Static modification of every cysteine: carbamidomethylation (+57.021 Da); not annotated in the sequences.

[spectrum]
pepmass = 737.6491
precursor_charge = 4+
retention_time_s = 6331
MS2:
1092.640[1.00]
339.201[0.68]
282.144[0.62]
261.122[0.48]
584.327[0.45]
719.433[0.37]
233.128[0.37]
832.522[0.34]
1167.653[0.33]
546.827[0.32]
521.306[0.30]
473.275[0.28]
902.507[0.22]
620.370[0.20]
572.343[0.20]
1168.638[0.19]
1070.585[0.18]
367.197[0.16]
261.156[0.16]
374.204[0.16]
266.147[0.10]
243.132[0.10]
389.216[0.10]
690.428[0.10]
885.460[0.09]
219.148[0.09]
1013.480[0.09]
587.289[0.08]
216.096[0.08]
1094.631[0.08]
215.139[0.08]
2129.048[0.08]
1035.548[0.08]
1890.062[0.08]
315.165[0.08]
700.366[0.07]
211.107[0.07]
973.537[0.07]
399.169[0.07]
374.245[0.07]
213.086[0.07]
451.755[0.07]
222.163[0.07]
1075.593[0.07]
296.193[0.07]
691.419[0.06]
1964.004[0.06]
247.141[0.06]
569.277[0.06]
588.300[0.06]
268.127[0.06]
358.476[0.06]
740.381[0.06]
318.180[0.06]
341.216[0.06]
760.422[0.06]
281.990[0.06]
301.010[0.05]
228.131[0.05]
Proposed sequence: ELACIILEPIAGNMGVVPPAPDFLAALR - 90%
Mods: only the fixed ones | Precursor error: -1.3 ppm | Explained intensity: 19% | Bond coverage: 8 of 27 | Protein's organism: Nitrospira moscoviensis | Precursor neutral mass: 2946.567 Da | Stretches of unproven order: E1-L2, A3-I5, L7-V17, P21-D22, F23-R28
Matched peaks: y6 at 690.428, y8 at 902.507, y8++ at 451.755, y9 at 973.537, y10 at 1070.585, y11 at 1167.653, y11++ at 584.327, b2 at 243.132, b5 at 587.289, b6 at 700.366, b5-H2O at 569.277, a2 at 215.139
Likely also present: QVGVPYIVVFLNK, 2+, precursor 738.43. Ions: b2 at 228.131, y2 at 261.156, y4 at 521.306, y5 at 620.370, y7 at 832.522, y9 at 1092.640

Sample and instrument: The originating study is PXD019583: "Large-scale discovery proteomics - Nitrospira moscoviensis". Source organism: Nitrospira moscoviensis. Sample details: run type: fraction series; strain: M-1; genome: NZ_CP011801.1; material: cells; medium: NOB mineral salts medium with nitrite; setting: membrane bioreactor, steady state; extract: soluble protein fraction, high pH reversed-phase fractionated; fraction: high pH fraction 8. The protease here was trypsin. Instrument of acquisition: Q Exactive.